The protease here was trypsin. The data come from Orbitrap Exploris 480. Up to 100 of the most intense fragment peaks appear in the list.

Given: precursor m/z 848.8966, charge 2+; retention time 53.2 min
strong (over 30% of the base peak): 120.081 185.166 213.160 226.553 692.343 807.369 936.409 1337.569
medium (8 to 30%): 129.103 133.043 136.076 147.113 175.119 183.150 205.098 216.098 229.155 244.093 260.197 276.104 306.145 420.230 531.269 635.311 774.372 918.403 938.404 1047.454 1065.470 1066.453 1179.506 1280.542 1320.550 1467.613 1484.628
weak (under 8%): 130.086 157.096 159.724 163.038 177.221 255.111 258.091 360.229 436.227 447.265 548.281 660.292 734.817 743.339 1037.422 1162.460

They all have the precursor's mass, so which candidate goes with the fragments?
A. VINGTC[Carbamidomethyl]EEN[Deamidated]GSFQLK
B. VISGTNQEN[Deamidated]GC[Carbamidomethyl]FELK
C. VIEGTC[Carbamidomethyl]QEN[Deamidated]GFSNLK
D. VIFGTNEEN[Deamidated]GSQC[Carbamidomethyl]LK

Candidate D, VIFGTNEEN[Deamidated]GSQC[Carbamidomethyl]LK. In terms of matched b and y ions, the counts are 5 for A, 4 for B, 5 for C and 15 for D.

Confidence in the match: 99%
Peak identities:
147.11: y1
260.20: y2
420.23: y3
548.28: y4
635.31: y5
692.34: y6
807.37: y7
936.41: y8
1065.47: y9
1179.51: y10
1280.54: y11
1337.57: y12
1484.63: y13
213.16: b2
360.23: b3
129.10: y1-H2O
130.09: y1-NH3
531.27: y4-NH3
918.40: y8-H2O
1047.45: y9-H2O
1162.46: y10-NH3
1320.55: y12-NH3
660.29: y12-H2O(2+)
1467.61: y13-NH3
185.17: a2
205.10: int. FG
216.10: int. TN
244.09: int. NE
306.15: int. FGT
120.08: Imm-F
133.04: Imm-C(cam)